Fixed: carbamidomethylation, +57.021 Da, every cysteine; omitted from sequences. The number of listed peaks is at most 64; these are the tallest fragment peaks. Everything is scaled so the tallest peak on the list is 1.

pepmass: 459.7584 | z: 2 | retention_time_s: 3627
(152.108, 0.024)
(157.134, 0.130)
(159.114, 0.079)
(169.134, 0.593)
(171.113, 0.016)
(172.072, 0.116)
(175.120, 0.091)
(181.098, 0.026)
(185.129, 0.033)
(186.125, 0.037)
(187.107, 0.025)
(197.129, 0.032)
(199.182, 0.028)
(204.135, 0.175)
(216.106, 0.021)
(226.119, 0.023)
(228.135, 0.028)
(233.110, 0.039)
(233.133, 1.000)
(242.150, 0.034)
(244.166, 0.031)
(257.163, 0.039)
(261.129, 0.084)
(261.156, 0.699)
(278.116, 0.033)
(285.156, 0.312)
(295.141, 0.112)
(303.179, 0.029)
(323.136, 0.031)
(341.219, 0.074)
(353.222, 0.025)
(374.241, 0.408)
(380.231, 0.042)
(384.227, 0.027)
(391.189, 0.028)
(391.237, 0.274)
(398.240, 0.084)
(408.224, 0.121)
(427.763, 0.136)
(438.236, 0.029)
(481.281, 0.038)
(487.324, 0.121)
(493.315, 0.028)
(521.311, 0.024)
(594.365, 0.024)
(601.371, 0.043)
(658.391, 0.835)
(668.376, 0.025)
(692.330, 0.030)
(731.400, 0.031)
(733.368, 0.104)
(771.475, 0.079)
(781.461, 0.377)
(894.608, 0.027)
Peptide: M[Oxidation]IGNLLGGK
Confidence: high, 99%
Alternative assignments: none in contention
Protein match: fructose-bisphosphate aldolase (THAPSDRAFT_270288, B8C631)
Neutral mass: 917.502 Da
Order taken from the database: G8-K9
Ion assignments:
171.113: int IG
172.072: int GN
186.125: y2-H2O
187.107: y2-NH3
197.129: b2-CH4SO
204.135: y2
228.135: int NL
233.133: a2
244.166: y5²⁺
261.129: b2
261.156: y3
285.156: int IGN
341.219: int NLL
374.241: y4
398.240: int IGNL
427.763: prec-CH4SO²⁺
481.281: b5-CH4SO
487.324: y5
594.365: b6-CH4SO
601.371: y6
658.391: y7
771.475: y8

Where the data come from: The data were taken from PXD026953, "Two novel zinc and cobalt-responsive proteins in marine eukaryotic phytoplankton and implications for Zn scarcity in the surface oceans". Recorded for this sample: organism: Thalassiosira pseudonana; strain: CCMP1335; material: whole cells; treatment: cobalt added (no zinc); time: log phase; medium: EDTA-buffered trace metal seawater medium. The proteins underwent trypsin digestion. Acquisition instrument: Q Exactive.